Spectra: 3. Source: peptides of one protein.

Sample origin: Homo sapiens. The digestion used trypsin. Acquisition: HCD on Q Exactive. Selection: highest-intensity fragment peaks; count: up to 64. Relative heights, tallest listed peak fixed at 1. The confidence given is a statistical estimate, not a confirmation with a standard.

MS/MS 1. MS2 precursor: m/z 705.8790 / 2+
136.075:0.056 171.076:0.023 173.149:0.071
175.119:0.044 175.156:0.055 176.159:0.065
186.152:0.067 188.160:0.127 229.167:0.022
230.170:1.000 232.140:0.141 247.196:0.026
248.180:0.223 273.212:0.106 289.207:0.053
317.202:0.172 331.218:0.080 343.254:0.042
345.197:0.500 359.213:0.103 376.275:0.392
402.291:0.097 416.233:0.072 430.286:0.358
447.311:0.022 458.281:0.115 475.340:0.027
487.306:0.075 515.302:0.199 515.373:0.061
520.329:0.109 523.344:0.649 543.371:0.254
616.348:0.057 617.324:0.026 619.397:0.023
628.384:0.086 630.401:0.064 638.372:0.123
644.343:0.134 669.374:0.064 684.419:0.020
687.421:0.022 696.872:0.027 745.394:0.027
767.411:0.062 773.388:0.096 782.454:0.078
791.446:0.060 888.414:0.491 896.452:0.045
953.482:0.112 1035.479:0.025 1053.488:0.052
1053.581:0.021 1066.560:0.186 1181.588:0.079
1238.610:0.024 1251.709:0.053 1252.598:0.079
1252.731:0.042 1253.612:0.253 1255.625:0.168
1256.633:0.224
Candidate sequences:
* (tmt)-DLGEEN(deam)FK(tmt) [0.99]
Explained peaks: y1 +K(tmt) at 376.275; y2 +F at 523.344; y3 +N(deam) at 638.372; y4 +E at 767.411; y5 +E at 896.452; y6 +G at 953.482; y7 +L at 1066.560; b1 +(tmt)-D at 345.197; b2 +L at 458.281; b3 +G at 515.302; b4 +E at 644.343; b5 +E at 773.388; b6 +N(deam) at 888.414; b7 +F at 1035.479; a1 at 317.202; a2 at 430.286; a3 at 487.306; a4 at 616.348; a5 at 745.394; precursor-18^2 at 696.872; whole tag at 230.170

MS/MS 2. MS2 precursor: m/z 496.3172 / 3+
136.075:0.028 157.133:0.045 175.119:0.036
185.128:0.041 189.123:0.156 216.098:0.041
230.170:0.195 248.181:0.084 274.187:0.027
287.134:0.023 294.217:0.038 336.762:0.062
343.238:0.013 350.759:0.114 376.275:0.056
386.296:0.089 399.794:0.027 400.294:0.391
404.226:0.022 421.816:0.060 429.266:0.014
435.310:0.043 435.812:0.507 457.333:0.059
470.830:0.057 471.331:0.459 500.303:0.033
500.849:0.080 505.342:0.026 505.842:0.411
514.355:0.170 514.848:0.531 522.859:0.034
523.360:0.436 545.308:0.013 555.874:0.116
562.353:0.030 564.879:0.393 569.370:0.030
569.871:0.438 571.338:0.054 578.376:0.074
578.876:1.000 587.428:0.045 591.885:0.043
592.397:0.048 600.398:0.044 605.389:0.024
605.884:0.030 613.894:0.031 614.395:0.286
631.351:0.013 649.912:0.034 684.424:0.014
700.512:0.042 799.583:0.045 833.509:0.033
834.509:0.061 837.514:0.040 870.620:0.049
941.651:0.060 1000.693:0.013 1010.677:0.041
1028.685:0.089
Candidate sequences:
* (tmt)-K(tmt)LVAASQAALG [0.99]
Explained peaks: y2 +LG at 189.123; b1 +(tmt)-K(tmt) at 587.428; b1^2 at 294.217; b2 +L at 700.512; b2^2 at 350.759; b3 +V at 799.583; b3^2 at 400.294; b4 +A at 870.620; b4^2 at 435.812; b5 +A at 941.651; b5^2 at 471.331; b6 +S at 1028.685; b6^2 at 514.848; b7^2 +Q at 578.876; b8^2 +A at 614.395; b9^2 +A at 649.912; b6-18 at 1010.677; b6-18^2 at 505.842; b7-18^2 at 569.871; b8-18^2 at 605.389; b8-17^2 at 605.884; a6 at 1000.693; int. AL-28 at 157.133; int. AL at 185.128; int. SQ at 216.098; int. ASQ at 287.134; whole tag at 230.170

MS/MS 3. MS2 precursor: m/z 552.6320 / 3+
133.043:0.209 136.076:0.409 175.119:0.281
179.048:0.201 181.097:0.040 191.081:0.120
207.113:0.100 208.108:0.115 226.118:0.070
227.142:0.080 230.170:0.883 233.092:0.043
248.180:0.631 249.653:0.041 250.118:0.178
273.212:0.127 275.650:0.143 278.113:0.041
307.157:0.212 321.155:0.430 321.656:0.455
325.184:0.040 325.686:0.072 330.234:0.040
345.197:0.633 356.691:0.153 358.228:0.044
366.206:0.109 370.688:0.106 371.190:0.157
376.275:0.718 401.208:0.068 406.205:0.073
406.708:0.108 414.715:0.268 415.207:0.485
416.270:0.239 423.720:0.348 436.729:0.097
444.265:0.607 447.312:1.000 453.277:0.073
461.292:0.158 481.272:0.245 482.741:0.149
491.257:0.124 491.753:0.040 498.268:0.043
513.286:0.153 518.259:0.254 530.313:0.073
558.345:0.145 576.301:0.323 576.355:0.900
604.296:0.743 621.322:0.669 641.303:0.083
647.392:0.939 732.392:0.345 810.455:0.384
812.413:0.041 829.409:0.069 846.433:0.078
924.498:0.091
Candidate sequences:
* DVC(cam)K(tmt)NYAEAK(tmt) [0.99]
Explained peaks: y1 +K(tmt) at 376.275; y2 +A at 447.312; y3 +E at 576.355; y4 +A at 647.392; y5 +Y at 810.455; y6 +N at 924.498; b4 at 732.392; b5 +N at 846.433; b5^2 at 423.720; y3-18 at 558.345; b5-17 at 829.409; b5-18^2 at 414.715; b5-17^2 at 415.207; imm C(cam) at 133.043; imm Y at 136.076; whole tag at 230.170

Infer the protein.
Albumin (ALB, P02768).

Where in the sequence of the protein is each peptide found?
DLGEENFK (37-44), DVCKNYAEAK (338-347), KLVAASQAALG (598-608).

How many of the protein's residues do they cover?
They cover 29 of 609 residues (5%).